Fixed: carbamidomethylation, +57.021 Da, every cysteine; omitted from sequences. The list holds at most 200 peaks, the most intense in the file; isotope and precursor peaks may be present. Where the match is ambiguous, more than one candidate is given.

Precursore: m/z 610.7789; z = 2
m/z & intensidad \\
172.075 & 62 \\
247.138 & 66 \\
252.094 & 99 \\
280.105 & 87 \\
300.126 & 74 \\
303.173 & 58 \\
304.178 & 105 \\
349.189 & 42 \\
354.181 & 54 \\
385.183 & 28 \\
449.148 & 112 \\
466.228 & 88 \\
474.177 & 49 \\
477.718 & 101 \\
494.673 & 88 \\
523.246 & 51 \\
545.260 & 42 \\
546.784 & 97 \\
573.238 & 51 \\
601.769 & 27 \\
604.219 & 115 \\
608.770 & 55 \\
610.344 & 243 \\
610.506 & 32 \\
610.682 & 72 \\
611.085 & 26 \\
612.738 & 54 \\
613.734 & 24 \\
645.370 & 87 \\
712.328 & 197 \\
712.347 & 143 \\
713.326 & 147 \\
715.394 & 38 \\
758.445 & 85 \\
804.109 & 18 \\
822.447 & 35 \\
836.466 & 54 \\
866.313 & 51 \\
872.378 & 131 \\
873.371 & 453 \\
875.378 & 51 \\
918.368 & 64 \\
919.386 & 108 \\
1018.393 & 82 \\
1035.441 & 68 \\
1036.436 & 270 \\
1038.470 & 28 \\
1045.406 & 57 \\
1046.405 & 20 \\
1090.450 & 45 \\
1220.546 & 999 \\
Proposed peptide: GKYCFFDQR, very likely, 90%
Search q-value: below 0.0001
Taxon: Flavobacterium johnsoniae
Neutral mass: 1219.543 Da
Residues whose order the peaks leave open: G1-K2, F5-D7, Q8-R9
Fragment matches:
y5 712.35
y6 872.38
y7 1035.44
y2 303.17
b3 349.19
precursor-H2O++ 601.77

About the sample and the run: The sample originates from Flavobacterium johnsoniae. Sample details: medium: CYE medium. The protease here was trypsin. Run on timsTOF Pro.